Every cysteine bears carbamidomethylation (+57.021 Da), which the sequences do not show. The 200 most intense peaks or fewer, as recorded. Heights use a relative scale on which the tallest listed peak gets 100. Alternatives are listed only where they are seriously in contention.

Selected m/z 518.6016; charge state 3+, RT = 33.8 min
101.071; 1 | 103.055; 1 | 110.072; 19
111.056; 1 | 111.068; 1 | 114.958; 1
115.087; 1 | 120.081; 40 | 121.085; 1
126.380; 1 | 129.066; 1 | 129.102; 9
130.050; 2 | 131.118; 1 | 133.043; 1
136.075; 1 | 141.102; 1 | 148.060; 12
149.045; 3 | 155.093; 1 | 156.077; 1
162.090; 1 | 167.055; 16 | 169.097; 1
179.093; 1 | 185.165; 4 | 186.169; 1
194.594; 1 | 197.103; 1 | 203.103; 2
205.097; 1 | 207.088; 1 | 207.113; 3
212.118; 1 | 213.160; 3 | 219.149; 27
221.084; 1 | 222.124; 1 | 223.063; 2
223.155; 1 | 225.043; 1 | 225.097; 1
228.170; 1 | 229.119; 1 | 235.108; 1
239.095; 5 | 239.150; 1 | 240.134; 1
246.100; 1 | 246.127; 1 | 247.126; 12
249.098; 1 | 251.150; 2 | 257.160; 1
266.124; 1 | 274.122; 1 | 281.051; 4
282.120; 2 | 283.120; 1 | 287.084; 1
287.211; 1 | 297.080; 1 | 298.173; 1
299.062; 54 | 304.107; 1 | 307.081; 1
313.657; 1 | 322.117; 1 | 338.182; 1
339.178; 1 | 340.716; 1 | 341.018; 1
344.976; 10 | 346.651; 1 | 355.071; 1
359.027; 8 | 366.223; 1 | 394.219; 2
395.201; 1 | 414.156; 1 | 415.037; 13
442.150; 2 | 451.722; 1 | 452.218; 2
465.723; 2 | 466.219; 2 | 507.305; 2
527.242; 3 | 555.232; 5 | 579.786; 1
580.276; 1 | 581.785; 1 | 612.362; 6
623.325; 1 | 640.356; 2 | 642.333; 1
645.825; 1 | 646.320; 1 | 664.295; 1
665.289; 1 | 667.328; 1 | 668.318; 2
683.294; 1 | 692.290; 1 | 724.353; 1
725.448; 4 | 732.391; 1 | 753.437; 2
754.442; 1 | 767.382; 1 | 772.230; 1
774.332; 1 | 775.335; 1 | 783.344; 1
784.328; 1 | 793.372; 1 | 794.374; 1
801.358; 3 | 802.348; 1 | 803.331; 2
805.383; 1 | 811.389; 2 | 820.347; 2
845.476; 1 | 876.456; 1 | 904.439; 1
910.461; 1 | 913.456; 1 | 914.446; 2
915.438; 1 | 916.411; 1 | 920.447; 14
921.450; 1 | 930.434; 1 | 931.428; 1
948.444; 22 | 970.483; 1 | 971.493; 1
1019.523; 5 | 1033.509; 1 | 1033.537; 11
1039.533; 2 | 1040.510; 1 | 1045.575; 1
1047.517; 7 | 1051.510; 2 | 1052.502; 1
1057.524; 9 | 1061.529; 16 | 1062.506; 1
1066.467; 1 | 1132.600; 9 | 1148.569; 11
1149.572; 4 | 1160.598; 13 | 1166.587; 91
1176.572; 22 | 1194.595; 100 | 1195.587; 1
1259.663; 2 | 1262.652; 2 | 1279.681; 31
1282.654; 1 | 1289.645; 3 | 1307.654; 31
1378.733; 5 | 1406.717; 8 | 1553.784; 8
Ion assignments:
y1 148.060
y2 247.126
y7 801.358
y8 914.446
y9 1051.510
b5 640.356
b6 753.437
b7 913.456
b8 970.483
b9 1057.524
b10 1194.595
b11 1307.654
b12 1406.717
y1-H2O 130.050
y2-H2O 229.119
y4-H2O++ 240.134
y7-H2O 783.344
y9-H2O 1033.509
y10-NH3++ 581.785
b5-NH3 623.325
b9-H2O 1039.533
b9-NH3 1040.510
b10-H2O 1176.572
b11-H2O 1289.645
b11-NH3++ 645.825
a2 219.149
a5 612.362
a6 725.448
a10 1166.587
a11 1279.681
a12 1378.733
parent 1553.784
internal LV-CO 185.165
internal SH-CO 197.103
internal SH-H2O 207.088
internal LV 213.160
internal HL-CO 223.155
internal SH 225.097
internal VK 228.170
internal LC-CO 246.127
internal HL 251.150
internal KQ 257.160
internal QH 266.124
internal LC 274.122
internal GSH 282.120
internal SHL 338.182
internal KQH 394.219
internal GSHL 395.201
internal CGSH 442.150
internal KQHL 507.305
imm(Q) 101.071
imm(H) 110.072
imm(F) 120.081
imm(C(cam)) 133.043
imm(F) isotope 121.085
internal LV-CO isotope 186.169
internal GSH isotope 283.120
b6 isotope 754.442
y7 isotope 802.348
y8 isotope 915.438
b8 isotope 971.493
y9 isotope 1052.502
b10 isotope 1195.587
Assignment: FVKQHLCGSHLVE
Confidence in the match: 99%
Elemental formula: C69H108N20O19S
Calculated monoisotopic mass: 1552.7820 Da
Mass error: +0.6 ppm
Intensity explained: 61%
Backbone bonds with an ion: 9 of 12
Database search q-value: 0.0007
From protein: Insulin-2 (Ins2, P01326)

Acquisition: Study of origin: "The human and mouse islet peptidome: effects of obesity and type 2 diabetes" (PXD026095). Species in the dataset: Homo sapiens and Mus musculus. A protease was not used on the sample before the peptides were measured. Spectrometer: Q Exactive.